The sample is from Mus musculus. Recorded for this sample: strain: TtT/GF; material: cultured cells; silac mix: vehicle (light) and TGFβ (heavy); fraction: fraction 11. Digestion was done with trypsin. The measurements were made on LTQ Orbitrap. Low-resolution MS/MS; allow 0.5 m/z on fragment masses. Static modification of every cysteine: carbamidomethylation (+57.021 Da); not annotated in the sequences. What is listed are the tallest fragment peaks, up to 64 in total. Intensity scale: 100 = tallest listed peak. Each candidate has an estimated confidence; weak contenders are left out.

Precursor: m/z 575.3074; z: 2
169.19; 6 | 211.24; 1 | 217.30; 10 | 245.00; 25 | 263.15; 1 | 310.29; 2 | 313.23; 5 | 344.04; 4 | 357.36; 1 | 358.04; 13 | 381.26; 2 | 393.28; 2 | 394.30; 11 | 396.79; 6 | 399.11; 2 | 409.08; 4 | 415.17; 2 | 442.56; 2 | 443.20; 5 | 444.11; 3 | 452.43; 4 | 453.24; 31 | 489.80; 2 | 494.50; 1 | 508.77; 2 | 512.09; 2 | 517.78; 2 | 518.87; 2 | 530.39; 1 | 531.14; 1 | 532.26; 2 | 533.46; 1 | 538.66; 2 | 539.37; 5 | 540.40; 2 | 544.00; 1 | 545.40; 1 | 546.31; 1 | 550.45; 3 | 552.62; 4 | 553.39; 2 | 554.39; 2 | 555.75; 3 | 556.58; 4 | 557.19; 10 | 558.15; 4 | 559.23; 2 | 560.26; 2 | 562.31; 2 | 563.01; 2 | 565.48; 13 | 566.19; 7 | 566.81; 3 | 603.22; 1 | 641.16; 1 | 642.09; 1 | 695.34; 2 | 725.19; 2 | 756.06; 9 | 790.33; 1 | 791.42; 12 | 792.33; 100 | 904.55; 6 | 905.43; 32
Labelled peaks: 394.30 y4; 792.33 y7; 396.79 y7^2+; 905.43 y8; 453.24 y8^2+; 245.00 b2; 358.04 b3; 756.06 b6; 217.30 a2; 566.19 parent-H2O^2+
Call: IMLPWDPSGK[+6.0201], confident
Mass error: +0.6 ppm; Intensity explained: 61%; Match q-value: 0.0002; Protein match: Small ribosomal subunit protein uS3 (Rps3, P62908); Residues: 188-197; Organism: Mus musculus